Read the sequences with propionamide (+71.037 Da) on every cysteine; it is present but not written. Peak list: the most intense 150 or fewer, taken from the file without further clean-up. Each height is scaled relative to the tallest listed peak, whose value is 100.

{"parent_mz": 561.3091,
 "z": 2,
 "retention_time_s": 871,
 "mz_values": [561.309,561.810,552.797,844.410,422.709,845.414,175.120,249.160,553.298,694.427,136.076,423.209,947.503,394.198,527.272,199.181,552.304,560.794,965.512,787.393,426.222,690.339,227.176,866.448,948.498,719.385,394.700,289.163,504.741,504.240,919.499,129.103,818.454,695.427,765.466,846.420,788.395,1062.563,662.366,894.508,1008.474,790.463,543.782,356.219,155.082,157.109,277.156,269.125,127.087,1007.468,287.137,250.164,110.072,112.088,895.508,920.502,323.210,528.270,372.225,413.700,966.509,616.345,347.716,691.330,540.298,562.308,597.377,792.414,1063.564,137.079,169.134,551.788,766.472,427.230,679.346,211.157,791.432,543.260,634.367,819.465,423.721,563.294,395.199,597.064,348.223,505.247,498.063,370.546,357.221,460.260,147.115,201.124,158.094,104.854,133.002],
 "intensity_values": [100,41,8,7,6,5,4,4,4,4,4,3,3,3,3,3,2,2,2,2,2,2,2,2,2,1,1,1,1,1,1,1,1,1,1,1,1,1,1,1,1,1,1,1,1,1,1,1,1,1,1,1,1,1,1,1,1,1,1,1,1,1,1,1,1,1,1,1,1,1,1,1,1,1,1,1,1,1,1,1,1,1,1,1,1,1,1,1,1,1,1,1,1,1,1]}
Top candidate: RVSYGVGVER (confident, 99%)
PTMs: none
Formula: C48H80N16O15
Calculated monoisotopic mass: 1120.5989 Da
Precursor mass error: +4.2 ppm
Explained intensity: 69%
Cleavages seen: 8 of 9
Precursor neutral mass: 1120.604 Da
Peak labels: imm(R-NH3) = 112.09; imm(Y) = 136.08; imm(Y) iso1 = 137.08; y1-H2O = 157.11; y1-NH3 = 158.09; y1 = 175.12; y2-NH3 = 287.14; y4 = 460.26; prec-H2O^2 = 552.30; prec-NH3^2 = 552.80; prec-NH3^2 iso1 = 553.30; prec^2 = 561.31; prec^2 iso1 = 561.81; prec^2 iso2 = 562.31; b5 = 563.29; y6 = 616.35; a6 = 634.37; b6 = 662.37; b7 = 719.39; a8 = 790.46; b8 = 818.45; y8 = 866.45; b9 = 947.50; b9 iso1 = 948.50; y9 = 965.51; y9 iso1 = 966.51

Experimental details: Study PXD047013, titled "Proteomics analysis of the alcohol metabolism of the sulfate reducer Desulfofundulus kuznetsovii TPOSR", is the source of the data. In terms of species, the sample is from Desulfofundulus sp. TPOSR. Sample details: strain: TPOSR (DSM 110707); genome: GCF_011393055.1; material: cells; treatment: lactate (20 mM) as electron donor; time: mid-exponential phase. Digestion protease: trypsin. Setup: Orbitrap Exploris 480, HCD.